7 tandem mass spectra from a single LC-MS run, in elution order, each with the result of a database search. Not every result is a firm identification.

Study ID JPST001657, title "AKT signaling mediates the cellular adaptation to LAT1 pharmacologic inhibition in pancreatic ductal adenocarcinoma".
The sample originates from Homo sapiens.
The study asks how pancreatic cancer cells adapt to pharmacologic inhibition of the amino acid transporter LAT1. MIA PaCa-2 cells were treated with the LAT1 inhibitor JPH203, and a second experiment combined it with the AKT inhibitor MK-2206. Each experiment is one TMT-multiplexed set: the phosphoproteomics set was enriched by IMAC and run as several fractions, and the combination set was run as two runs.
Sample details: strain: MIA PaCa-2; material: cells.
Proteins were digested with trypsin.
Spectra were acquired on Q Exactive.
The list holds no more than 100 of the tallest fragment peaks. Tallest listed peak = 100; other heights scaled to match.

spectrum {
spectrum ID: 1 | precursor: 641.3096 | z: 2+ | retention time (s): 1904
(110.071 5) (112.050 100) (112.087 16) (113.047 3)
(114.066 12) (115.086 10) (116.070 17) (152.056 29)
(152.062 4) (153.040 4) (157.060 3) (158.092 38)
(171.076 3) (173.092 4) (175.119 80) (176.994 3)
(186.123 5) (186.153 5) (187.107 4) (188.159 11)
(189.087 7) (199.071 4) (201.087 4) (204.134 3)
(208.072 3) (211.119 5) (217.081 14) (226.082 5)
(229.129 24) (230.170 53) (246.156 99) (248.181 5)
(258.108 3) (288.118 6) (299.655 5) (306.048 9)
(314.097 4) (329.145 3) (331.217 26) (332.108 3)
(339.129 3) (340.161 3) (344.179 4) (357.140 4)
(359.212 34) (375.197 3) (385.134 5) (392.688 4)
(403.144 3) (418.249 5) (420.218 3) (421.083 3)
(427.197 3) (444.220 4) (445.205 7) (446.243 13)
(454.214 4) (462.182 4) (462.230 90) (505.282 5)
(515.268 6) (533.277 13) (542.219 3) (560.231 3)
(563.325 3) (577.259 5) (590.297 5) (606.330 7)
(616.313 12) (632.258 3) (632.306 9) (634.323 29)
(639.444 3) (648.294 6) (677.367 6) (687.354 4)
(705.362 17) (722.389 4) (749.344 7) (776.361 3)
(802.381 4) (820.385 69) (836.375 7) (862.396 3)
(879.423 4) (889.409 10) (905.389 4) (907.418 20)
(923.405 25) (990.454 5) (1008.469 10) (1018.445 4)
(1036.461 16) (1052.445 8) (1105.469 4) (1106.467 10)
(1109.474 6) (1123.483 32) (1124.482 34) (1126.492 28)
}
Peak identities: 112.087 imm(R-NH3), 158.092 y1-NH3, 171.076 internal ST-H2O, 173.092 internal TA, 175.119 y1, 189.087 internal ST, 199.071 internal SE-H2O, 201.087 internal EA, 217.081 internal SE, 229.129 y2-NH3, 230.170 tag ion, 246.156 y2, 288.118 internal TAD, 314.097 internal DSE-H2O, 331.217 a1, 332.108 internal DSE, 359.212 b1, 375.197 y3, 403.144 internal ADSE, 418.249 a2, 444.220 y4-H2O, 445.205 y4-NH3, 446.243 b2, 462.230 y4, 505.282 a3, 515.268 b3-H2O, 533.277 b3, 560.231 y5-NH3, 577.259 y5, 606.330 a4, 616.313 b4-H2O, 632.306 prec-H2O++, 634.323 b4, 648.294 y6, 677.367 a5, 687.354 b5-H2O, 705.362 b5, 749.344 y7, 802.381 b6-H2O, 820.385 b6, 836.375 y8, 879.423 a7, 889.409 b7-H2O, 905.389 y9-H2O, 907.418 b7, 923.405 y9, 1008.469 a8, 1018.445 b8-H2O, 1036.461 b8
What it could be:
  (+229.16)-ESSTADSEAR (prob. 99%)
PTMs: a TMT 6/10/11-plex tag on the N-terminus; Monoisotopic mass: 1280.6047 Da; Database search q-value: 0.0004; Species: Homo sapiens

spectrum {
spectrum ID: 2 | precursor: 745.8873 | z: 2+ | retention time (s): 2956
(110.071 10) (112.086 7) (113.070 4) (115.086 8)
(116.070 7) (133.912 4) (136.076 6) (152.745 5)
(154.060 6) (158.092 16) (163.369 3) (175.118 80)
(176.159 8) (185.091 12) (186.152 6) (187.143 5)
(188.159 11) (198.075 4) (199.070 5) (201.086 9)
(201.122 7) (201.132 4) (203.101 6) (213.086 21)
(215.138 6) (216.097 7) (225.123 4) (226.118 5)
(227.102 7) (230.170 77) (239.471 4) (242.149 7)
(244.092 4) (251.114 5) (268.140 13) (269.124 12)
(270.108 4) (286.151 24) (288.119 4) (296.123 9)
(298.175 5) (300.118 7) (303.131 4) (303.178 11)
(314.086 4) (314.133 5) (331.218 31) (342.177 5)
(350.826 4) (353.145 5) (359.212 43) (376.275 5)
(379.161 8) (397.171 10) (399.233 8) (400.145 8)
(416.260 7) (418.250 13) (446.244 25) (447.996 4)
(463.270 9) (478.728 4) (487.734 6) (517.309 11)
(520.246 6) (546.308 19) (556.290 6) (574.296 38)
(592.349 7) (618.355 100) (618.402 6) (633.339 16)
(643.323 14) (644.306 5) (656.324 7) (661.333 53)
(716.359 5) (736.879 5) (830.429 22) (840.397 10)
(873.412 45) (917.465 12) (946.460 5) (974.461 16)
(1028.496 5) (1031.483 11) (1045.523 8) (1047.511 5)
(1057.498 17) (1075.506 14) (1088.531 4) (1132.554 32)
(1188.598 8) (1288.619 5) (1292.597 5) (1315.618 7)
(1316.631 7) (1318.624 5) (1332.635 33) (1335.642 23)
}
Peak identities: 112.086 imm(R-NH3), 158.092 y1-NH3, 175.118 y1, 185.091 internal SP, 187.143 internal TI-CO, 203.101 internal TT, 213.086 internal PD, 215.138 internal TI, 216.097 internal SQ, 230.170 tag ion, 242.149 internal IQ, 286.151 y2-NH3, 296.123 internal PDT-H2O, 300.118 internal SPD, 303.131 internal SQS, 303.178 y2, 314.133 internal PDT, 331.218 a1, 359.212 b1, 399.233 y3-NH3, 416.260 y3, 418.250 a2, 446.244 b2, 517.309 y4, 546.308 a3, 556.290 b3-H2O, 574.296 b3, 618.355 y5, 633.339 a4, 643.323 b4-H2O, 644.306 b4-NH3, 656.324 internal PDTTIQ, 661.333 b4, 716.359 y6-NH3, 736.879 prec-H2O++, 830.429 y7, 873.412 b6, 917.465 y8, 946.460 a7, 974.461 b7, 1028.496 y9-NH3, 1045.523 y9, 1047.511 a8, 1057.498 b8-H2O, 1075.506 b8, 1132.554 y10, 1188.598 b9
What it could be:
  (+229.16)-ESQSPDTTIQR (prob. 99%)
PTMs: a TMT 6/10/11-plex tag on the N-terminus; Monoisotopic mass: 1489.7575 Da; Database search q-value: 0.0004; Species: Homo sapiens

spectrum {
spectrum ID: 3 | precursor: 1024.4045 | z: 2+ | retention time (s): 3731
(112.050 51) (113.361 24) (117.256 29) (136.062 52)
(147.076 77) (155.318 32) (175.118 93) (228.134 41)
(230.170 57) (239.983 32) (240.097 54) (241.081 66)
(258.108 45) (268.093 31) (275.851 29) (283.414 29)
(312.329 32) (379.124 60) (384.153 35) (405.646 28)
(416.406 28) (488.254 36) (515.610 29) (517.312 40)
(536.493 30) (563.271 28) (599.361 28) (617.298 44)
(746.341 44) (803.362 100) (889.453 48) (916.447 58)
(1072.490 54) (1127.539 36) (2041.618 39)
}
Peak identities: 147.076 y1, 230.170 tag ion, 258.108 y2-H2O, 488.254 b2, 617.298 b3, 746.341 b4, 803.362 b5, 916.447 b6
What it could be:
  (+229.16)-EEEEGIS(+79.97)QESSEEEQ (prob. 55%)
  (+229.16)-EEEEGISQES(+79.97)SEEEQ (prob. 20%)
  (+229.16)-EEEEGISQESS(+79.97)EEEQ (prob. 15%)
Species: Homo sapiens

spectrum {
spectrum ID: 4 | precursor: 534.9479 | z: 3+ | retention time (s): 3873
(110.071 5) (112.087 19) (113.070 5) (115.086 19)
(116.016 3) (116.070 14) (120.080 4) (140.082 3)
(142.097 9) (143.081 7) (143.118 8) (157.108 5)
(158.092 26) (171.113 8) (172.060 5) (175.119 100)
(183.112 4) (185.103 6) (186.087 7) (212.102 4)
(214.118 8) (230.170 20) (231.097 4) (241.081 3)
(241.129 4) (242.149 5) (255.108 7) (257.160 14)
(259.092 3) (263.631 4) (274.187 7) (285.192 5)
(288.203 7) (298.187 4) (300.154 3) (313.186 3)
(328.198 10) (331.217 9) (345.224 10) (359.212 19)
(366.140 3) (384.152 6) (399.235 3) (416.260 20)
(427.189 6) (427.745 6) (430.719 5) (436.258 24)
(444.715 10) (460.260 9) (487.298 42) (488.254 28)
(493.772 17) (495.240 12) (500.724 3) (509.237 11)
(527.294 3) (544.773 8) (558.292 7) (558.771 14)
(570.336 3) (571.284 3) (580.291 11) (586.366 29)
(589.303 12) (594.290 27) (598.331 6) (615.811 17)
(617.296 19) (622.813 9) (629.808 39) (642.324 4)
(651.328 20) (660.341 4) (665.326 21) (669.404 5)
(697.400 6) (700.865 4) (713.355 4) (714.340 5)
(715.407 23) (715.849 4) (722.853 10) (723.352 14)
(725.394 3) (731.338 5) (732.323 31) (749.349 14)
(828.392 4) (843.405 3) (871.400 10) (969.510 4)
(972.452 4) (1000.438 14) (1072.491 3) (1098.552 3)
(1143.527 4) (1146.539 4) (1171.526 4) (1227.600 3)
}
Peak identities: 112.087 imm(R-NH3), 115.086 internal AA-CO, 143.081 internal AA, 143.118 internal VA-CO, 157.108 y1-H2O, 158.092 y1-NH3, 171.113 internal VA, 175.119 y1, 214.118 internal AAA, 230.170 tag ion, 231.097 internal EE-CO, 241.081 internal EE-H2O, 242.149 internal VAA, 257.160 y2-NH3, 259.092 internal EE, 274.187 y2, 300.154 internal EVA, 313.186 internal VAAA, 328.198 y3-NH3, 331.217 a1, 345.224 y3, 359.212 b1, 399.235 y4-NH3, 416.260 y4, 427.745 y8-NH3++, 436.258 y8++, 444.715 b5++, 460.260 a2, 487.298 y5, 488.254 b2, 493.772 y9++, 500.724 b6-NH3++, 509.237 b6++, 558.292 y10++, 558.771 b7++, 586.366 y6, 589.303 a3, 594.290 b8++, 617.296 b3, 622.813 y11++, 629.808 b9++, 665.326 b10++, 697.400 y7-H2O, 715.407 y7, 732.323 b4, 871.400 b5-NH3, 969.510 y9-NH3, 1000.438 b6-NH3, 1098.552 y10-NH3, 1227.600 y11-NH3
What it could be:
  (+229.16)-EEEDREVAAAVR (prob. 99%)
PTMs: a TMT 6/10/11-plex tag on the N-terminus; Monoisotopic mass: 1601.8212 Da; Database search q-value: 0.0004; Species: Homo sapiens

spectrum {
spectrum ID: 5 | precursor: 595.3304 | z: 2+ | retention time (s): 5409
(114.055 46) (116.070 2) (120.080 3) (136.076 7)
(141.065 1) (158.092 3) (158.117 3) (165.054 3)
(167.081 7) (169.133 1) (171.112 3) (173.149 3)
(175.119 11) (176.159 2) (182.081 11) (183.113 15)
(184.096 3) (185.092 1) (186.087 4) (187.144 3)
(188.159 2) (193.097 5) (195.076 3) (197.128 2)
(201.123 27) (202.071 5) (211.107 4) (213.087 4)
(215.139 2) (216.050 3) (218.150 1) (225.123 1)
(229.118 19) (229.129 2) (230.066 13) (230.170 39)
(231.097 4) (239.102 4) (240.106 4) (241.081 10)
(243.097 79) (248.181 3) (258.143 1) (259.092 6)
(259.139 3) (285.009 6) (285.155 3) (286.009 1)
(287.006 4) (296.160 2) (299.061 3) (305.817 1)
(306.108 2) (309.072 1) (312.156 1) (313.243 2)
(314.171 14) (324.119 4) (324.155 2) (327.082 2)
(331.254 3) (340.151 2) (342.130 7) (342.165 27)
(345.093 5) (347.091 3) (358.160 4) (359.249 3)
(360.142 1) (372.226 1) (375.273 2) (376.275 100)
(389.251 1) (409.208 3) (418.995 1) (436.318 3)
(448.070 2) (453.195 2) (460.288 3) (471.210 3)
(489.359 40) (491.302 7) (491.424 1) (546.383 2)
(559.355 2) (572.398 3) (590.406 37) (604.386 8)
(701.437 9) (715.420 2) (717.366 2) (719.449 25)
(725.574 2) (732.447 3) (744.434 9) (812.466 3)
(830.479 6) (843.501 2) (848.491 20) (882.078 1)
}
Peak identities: 114.055 b1, 187.144 internal TL-CO, 197.128 internal TL-H2O, 201.123 internal EV-CO, 211.107 internal EV-H2O, 213.087 internal ET-H2O, 215.139 internal TL, 229.118 internal EV, 230.170 tag ion, 231.097 internal ET, 241.081 internal EE-H2O, 243.097 b2, 259.092 internal EE, 314.171 a3, 324.155 b3-H2O, 340.151 internal EVE-H2O, 342.130 internal EET-H2O, 342.165 b3, 358.160 internal EVE, 359.249 y1-NH3, 360.142 internal EET, 376.275 y1, 453.195 b4-H2O, 471.210 b4, 489.359 y2, 572.398 y3-H2O, 590.406 y3, 701.437 y4-H2O, 719.449 y4, 830.479 y5-H2O, 848.491 y5
What it could be:
  (+42.01)-AEVEETLK(+229.16) (prob. 99%)
PTMs: acetylation on the N-terminus and a TMT 6/10/11-plex tag on K8; Monoisotopic mass: 1188.6441 Da; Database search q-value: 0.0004

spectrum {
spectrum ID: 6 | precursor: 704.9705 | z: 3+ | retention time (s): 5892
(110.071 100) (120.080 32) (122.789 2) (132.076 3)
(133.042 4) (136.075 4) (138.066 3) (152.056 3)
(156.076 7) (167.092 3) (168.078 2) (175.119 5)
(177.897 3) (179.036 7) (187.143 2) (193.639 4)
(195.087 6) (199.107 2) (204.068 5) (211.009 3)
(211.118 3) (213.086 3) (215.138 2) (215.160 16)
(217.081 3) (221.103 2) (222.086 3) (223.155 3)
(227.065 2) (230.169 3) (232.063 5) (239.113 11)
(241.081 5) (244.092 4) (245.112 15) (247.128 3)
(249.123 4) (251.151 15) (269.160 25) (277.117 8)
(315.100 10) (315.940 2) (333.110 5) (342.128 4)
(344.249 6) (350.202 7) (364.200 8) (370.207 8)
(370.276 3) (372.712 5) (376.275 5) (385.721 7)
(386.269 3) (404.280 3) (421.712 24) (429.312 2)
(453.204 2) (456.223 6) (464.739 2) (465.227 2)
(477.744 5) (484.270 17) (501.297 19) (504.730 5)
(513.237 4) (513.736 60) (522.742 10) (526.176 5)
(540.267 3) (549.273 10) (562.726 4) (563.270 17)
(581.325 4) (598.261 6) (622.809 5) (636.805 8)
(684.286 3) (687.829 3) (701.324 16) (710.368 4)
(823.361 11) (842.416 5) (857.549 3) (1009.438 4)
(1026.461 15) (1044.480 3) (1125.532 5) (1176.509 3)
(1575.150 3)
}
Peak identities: 110.071 imm(H), 120.080 imm(F), 193.639 b1++, 211.118 internal TH-CO, 213.086 internal DP, 217.081 internal DT, 221.103 internal TH-H2O, 230.169 tag ion, 239.113 internal TH, 249.123 internal FE-CO, 251.151 b2++, 269.160 y2, 277.117 internal FE, 342.128 internal DPE, 364.200 b4++, 370.207 y3, 386.269 b1, 421.712 b5++, 456.223 b6-H3PO4++, 484.270 b2-NH3, 501.297 b2, 513.736 b7-H3PO4++, 562.726 b7++, 563.270 b8-H3PO4++, 581.325 b3-NH3, 636.805 b9-H3PO4++, 701.324 b10-H3PO4++, 710.368 b4-NH3, 823.361 b12-H3PO4++, 842.416 b5, 1026.461 b7-H3PO4, 1125.532 b8-H3PO4
What it could be:
  (+229.16)-RDPEDS(+79.97)DVFEEDTHL (prob. 99%)
PTMs: a TMT 6/10/11-plex tag on the N-terminus and phosphorylation on S6; Monoisotopic mass: 2111.8888 Da; Species: Homo sapiens

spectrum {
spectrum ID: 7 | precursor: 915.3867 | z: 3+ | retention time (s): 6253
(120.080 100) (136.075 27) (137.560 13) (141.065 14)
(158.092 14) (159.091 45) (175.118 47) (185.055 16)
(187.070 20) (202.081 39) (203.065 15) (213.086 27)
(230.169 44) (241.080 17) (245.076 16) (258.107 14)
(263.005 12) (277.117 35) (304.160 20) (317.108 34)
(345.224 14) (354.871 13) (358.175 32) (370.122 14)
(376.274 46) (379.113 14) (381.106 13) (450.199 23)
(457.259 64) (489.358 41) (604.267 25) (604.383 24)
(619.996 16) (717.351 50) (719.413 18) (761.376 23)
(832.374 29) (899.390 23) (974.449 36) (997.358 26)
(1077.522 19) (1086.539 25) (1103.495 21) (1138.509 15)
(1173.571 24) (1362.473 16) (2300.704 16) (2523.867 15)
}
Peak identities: 158.092 y1-NH3, 159.091 imm(W), 175.118 y1, 230.169 tag ion, 258.107 internal AAD, 304.160 y2, 457.259 b3-H3PO4, 604.267 y5, 717.351 y6, 832.374 y7, 899.390 b7-H3PO4, 974.449 y9, 997.358 b7, 1103.495 y10
What it could be:
  (+229.16)-SAS(+79.97)PDDDLGSSNWEAADLGNEER (prob. 80%)
  (+229.16)-S(+79.97)ASPDDDLGSSNWEAADLGNEER (prob. 5%)
Species: Homo sapiens